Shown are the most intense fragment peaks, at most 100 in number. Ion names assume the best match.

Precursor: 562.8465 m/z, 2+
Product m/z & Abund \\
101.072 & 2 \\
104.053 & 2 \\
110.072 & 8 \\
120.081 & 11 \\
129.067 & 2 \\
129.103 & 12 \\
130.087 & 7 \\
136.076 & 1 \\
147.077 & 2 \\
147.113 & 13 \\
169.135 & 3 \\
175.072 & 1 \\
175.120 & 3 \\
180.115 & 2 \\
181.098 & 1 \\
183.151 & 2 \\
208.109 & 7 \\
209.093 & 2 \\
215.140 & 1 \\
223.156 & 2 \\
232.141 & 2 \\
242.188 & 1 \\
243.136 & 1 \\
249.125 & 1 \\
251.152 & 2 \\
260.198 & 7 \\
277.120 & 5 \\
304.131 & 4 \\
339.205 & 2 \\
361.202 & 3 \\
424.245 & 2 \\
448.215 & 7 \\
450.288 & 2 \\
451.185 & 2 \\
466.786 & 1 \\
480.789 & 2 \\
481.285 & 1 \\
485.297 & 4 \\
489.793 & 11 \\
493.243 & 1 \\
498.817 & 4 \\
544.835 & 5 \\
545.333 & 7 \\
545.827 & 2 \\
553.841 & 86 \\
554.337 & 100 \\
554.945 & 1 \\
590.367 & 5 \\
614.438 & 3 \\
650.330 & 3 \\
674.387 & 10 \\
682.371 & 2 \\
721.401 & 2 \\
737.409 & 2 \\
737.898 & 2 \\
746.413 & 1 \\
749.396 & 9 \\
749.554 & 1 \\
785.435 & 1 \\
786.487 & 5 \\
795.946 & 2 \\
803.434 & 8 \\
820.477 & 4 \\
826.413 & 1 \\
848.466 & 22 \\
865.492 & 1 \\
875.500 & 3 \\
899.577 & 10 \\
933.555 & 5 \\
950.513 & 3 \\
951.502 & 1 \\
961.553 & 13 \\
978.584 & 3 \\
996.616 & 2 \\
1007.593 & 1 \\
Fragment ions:
- 101.07: a1
- 129.10: y1-H2O
- 130.09: y1-NH3
- 147.11: y1
- 208.11: b2-H2O
- 209.09: b2-NH3
- 242.19: y2-H2O
- 260.20: y2
- 339.21: b3
- 424.25: b8-H2O^2+
- 450.29: y8^2+
- 480.79: b9-H2O^2+
- 481.29: b9-NH3^2+
- 489.79: b9^2+
- 493.24: b5-H2O
- 498.82: y9^2+
- 553.84: prec-H2O^2+
- 554.34: prec-NH3^2+
- 614.44: y5
- 650.33: b6-NH3
- 749.40: b7-NH3
- 786.49: y7
- 848.47: b8-NH3
- 865.49: b8
- 899.58: y8
- 961.55: b9-NH3
- 978.58: b9
- 996.62: y9
Match: QPLGDRVVIK
Match probability: 0.99
Close rivals: n/a
PTMs: none
Elemental formula: C50H89N15O14
Calculated mass: 1123.6713 Da
Cleavages seen: 6 of 9
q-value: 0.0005
From protein: Co-chaperonin GroES (groES, A0A8S0XB40)
Location: 4-13
Species: Acididesulfobacillus acetoxydans
Observed mass: 1123.678 Da
Stretches of unproven order: G4-D5, R6-V8

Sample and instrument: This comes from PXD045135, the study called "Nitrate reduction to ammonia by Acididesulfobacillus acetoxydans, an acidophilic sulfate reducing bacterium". Organism(s): Acididesulfobacillus acetoxydans. Recorded for this sample: strain: DSM 29876; material: cells; medium: anoxic basal medium with glycerol and yeast extract; time: mid-exponential phase; treatment: sulfate as electron acceptor (20 mM sulfate). Proteins were subjected to digestion with trypsin. Measured on Orbitrap Exploris 480 (HCD).